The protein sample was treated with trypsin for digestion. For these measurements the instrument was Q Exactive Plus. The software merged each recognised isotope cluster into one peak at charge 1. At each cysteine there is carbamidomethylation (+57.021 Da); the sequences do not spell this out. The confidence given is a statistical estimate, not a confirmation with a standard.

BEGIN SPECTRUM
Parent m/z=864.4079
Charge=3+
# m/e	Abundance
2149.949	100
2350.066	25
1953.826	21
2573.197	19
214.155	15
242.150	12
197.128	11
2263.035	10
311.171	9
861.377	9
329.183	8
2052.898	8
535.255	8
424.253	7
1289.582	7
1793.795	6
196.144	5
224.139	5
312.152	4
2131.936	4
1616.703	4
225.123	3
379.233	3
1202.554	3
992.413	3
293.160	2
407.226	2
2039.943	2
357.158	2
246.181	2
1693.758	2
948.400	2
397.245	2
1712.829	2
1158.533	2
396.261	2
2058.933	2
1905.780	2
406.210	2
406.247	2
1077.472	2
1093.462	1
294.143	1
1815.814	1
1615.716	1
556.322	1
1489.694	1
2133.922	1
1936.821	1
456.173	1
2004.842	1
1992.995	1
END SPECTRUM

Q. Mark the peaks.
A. 246.181 = y2 +VK | 406.210 = y3 +C | 535.255 = y4 +E | 861.377 = y7 +PND | 992.413 = y8 +M | 1202.554 = y10 +PI | 1793.795 = y15 | 1953.826 = y16 +C | 2052.898 = y17 +V | 2149.949 = y18 +P | 2263.035 = y19 +L | 2350.066 = y20 +S | 242.150 = b2 +QL | 329.183 = b3 +S | 2131.936 = y18-H2O | 224.139 = b2-H2O | 225.123 = b2-NH3 | 311.171 = b3-H2O | 312.152 = b3-NH3 | 424.253 = b4-H2O | 1712.829 = b15-H2O | 2039.943 = b18-NH3 | 214.155 = a2 | 197.128 = int PV | 357.158 = int PVC | 397.245 = int SLPV | 456.173 = int PNDE

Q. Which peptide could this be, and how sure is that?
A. {"QLSLPVCTSCSRPIMPNDECVK": "99%"}

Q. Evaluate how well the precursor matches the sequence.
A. That is an error of +0.3 ppm, since the calculated m/z is 864.4077.

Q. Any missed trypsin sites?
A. No missed sites.

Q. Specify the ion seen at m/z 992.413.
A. It is y8 at m/z 992.413: the last 8 residues (MPNDECVK), charge 1+.